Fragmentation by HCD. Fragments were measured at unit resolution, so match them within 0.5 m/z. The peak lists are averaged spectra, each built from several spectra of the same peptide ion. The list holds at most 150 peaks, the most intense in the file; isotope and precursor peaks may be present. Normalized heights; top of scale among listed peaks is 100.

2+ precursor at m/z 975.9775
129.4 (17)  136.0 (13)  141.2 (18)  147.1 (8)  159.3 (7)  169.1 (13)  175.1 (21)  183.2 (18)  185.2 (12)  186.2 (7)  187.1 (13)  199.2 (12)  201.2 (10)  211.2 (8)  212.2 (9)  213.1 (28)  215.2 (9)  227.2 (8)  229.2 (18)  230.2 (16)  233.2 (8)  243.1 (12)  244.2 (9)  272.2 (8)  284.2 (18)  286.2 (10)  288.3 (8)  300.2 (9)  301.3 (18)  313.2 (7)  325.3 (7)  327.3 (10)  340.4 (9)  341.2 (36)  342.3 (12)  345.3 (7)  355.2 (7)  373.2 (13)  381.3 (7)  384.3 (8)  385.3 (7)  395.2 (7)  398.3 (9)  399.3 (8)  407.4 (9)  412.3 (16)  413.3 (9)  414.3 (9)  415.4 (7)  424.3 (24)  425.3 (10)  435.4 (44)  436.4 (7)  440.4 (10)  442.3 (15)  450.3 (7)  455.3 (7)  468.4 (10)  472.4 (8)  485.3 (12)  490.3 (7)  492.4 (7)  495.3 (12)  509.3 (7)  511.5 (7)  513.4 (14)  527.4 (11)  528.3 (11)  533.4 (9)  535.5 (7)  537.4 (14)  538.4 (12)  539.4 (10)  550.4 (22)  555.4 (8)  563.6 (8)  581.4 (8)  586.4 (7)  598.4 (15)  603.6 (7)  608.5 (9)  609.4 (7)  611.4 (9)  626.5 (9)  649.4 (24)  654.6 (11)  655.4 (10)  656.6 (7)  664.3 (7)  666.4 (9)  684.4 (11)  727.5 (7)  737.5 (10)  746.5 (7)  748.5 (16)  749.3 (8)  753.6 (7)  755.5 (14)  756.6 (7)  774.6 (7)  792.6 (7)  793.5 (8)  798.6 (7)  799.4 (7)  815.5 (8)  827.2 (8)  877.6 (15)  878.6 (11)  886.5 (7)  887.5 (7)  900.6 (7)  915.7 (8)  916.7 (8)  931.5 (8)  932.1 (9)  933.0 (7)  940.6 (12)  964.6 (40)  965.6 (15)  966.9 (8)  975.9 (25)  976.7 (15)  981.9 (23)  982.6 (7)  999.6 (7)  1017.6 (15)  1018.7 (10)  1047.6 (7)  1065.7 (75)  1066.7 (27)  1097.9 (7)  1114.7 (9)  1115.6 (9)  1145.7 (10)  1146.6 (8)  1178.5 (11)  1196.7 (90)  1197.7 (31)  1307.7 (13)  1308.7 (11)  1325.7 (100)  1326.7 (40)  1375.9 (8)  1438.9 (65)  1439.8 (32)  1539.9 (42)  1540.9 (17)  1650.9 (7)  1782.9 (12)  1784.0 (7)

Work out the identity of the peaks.
175.1 (y1); 288.3 (y2); 435.4 (y3); 550.4 (y4); 649.4 (y5); 748.5 (y6); 877.6 (y7); 964.6 (y8); 1065.7 (y9); 1196.7 (y10); 1325.7 (y11); 1438.9 (y12); 1539.9 (y13); 1782.9 (y15); 940.6 (y16++); 169.1 (b2); 284.2 (b3); 412.3 (b4); 513.4 (b5); 626.5 (b6); 755.5 (b7); 886.5 (b8); 1047.6 (y9-H2O); 1307.7 (y11-H2O); 1650.9 (y14-NH3); 395.2 (b4-NH3); 495.3 (b5-H2O); 608.5 (b6-H2O); 737.5 (b7-H2O); 141.2 (a2); 384.3 (a4); 485.3 (a5); 598.4 (a6); 727.5 (a7); 533.4 (y9++ or y4-NH3); 436.4 (y3 13C); 756.6 (b7 13C); 878.6 (y7 13C); 965.6 (y8 13C); 1066.7 (y9 13C); 1197.7 (y10 13C); 1326.7 (y11 13C); 1439.8 (y12 13C); 1540.9 (y13 13C); 1784.0 (y15 13C)

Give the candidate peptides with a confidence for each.
APDQTLEMTSEVVDFLR
Reliability: confident